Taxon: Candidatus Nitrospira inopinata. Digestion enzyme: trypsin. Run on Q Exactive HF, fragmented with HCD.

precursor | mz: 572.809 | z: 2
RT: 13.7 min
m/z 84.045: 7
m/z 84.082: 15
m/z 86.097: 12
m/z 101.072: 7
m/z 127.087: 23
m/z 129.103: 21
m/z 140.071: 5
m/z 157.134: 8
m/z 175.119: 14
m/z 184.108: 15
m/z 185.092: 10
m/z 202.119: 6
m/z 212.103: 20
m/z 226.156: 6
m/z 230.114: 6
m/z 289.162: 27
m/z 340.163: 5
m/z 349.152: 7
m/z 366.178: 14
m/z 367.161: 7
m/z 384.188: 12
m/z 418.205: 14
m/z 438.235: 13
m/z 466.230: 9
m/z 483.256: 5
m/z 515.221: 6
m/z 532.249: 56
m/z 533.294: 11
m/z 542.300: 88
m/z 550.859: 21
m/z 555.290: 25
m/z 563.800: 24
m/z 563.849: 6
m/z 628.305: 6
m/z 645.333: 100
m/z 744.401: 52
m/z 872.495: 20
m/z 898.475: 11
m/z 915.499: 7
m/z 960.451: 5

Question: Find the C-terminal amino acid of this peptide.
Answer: The residue is arginine (R).

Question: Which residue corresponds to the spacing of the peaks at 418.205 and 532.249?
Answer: The step is 114.044; asparagine (N) has residue mass 114.043 and matches it.

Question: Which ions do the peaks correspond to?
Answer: 175.119 -> y1 +R, 289.162 -> y3 +GG, 418.205 -> y4 +E, 532.249 -> y5 +N, 645.333 -> y6 +L, 744.401 -> y7 +V, 915.499 -> y8 +K(carb), 230.114 -> b2 +QT, 515.221 -> y5-NH3, 628.305 -> y6-NH3, 898.475 -> y8-NH3, 212.103 -> b2-H2O, 384.188 -> b3-NH3, 483.256 -> b4-NH3, 101.072 -> a1, 202.119 -> a2, 563.800 -> prec-H2O^2+, 84.045 -> imm E-H2O, 86.097 -> imm L/I

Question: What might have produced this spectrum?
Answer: QTK(carb)VLNEGGR (prob. 0.90)

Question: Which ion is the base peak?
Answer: You are looking at y6 at m/z 645.333, which corresponds to the last 6 residues (LNEGGR), charge 1+.